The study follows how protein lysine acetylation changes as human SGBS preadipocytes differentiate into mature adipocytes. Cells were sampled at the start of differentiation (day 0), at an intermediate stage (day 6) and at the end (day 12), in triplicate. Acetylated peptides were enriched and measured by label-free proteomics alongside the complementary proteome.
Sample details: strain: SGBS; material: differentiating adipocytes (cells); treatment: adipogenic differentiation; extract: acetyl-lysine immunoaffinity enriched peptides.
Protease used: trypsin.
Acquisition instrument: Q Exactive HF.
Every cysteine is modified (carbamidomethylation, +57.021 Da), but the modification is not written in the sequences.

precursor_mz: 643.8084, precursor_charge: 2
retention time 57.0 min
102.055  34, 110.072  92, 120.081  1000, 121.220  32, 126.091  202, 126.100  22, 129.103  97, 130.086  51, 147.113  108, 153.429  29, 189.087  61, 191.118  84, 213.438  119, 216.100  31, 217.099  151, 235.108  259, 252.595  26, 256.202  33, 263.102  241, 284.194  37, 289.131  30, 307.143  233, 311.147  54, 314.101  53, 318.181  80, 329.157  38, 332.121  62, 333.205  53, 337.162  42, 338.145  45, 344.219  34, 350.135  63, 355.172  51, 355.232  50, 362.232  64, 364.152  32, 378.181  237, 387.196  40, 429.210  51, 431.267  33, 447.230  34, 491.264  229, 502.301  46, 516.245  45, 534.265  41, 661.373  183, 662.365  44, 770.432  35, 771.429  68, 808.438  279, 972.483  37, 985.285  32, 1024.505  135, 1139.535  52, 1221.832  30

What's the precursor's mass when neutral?
From (m/z − 1.00728) × 2 we get 1285.602 Da.

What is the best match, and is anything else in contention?
FDSEFK[+42.0106]LACK
P(correct): 0.99
Alternative assignments: none in contention

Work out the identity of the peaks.
| m/z | ion |
|---|---|
| 102.055 | Imm-E |
| 120.081 | Imm-F |
| 126.091 | Imm-K(ac)-NH3 |
| 129.103 | y1-H2O |
| 130.086 | y1-NH3 |
| 147.113 | y1 |
| 235.108 | a2 |
| 256.202 | int K[+42.0106]L-CO |
| 263.102 | b2 |
| 284.194 | int K[+42.0106]L |
| 289.131 | y2-H2O |
| 307.143 | y2 |
| 318.181 | int FK[+42.0106] |
| 332.121 | b3-H2O |
| 350.135 | b3 |
| 355.232 | int K[+42.0106]LA |
| 364.152 | int SEF |
| 378.181 | y3 |
| 431.267 | int FK[+42.0106]L |
| 491.264 | y4 |
| 502.301 | int FK[+42.0106]LA |
| 661.373 | y5 |
| 808.438 | y6 |
| 1024.505 | y8 |
| 1139.535 | y9 |

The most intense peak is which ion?
That's Imm-F at m/z 120.081, in other words the immonium ion of phenylalanine.

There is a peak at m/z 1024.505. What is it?
The peak at m/z 1024.505 is the ion y8, which here means the last 8 residues (SEFKLACK), charge 1+.

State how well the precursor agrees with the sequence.
Since the calculated m/z is 643.8079, the error works out to +0.8 ppm.

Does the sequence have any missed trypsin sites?
Missed cleavages: none.